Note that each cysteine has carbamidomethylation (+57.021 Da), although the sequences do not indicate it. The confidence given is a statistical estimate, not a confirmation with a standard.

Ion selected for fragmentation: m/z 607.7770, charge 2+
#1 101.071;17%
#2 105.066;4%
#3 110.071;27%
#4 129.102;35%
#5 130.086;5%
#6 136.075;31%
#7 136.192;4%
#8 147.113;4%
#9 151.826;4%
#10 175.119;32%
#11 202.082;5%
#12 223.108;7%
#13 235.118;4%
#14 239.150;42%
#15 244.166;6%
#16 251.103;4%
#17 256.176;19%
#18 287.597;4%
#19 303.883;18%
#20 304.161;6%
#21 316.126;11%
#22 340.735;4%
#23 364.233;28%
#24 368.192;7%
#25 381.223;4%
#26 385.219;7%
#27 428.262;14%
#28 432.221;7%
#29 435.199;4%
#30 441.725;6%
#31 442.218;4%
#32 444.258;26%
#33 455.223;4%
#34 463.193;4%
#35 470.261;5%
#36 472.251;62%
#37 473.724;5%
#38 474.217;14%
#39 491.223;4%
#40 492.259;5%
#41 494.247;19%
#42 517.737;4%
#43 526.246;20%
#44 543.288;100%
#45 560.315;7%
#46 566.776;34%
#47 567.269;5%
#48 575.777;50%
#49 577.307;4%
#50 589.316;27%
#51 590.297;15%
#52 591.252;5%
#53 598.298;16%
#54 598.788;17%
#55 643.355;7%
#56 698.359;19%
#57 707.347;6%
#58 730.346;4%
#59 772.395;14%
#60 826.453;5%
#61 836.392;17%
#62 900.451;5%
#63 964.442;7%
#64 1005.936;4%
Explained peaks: {"175.119": "y1", "304.161": "y2", "432.221": "y3", "560.315": "y4", "707.347": "y5", "836.392": "y6", "964.442": "y7", "526.246": "y8²⁺", "251.103": "b2", "543.288": "y4-NH3", "643.355": "y5-CH4SO", "772.395": "y6-CH4SO", "900.451": "y7-CH4SO", "473.724": "y7-H2O²⁺", "474.217": "y7-NH3²⁺", "494.247": "y8-CH4SO²⁺", "517.737": "y8-NH3²⁺", "223.108": "a2", "575.777": "parent-CH4SO²⁺", "101.071": "immonium Q", "136.075": "immonium Y"}
Match: YSQEM(ox)KQER
How sure: 99%
Lower-ranked matches: none
Theoretical neutral mass: 1213.5397 Da
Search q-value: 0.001
From protein: Cdc42-interacting protein 4 (TRIP10, Q15642)
Location: 105-113
Taxon: Homo sapiens
Order not shown by the fragments: none

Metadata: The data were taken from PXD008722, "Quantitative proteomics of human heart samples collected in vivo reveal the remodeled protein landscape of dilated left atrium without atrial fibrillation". Taxonomy: Homo sapiens. Conditions of this sample: material: right atrium biopsy; clinical group: mitral valve regurgitation; fraction: 2. Digestion was done with trypsin. The instrument was Q Exactive, and the fragmentation method was HCD.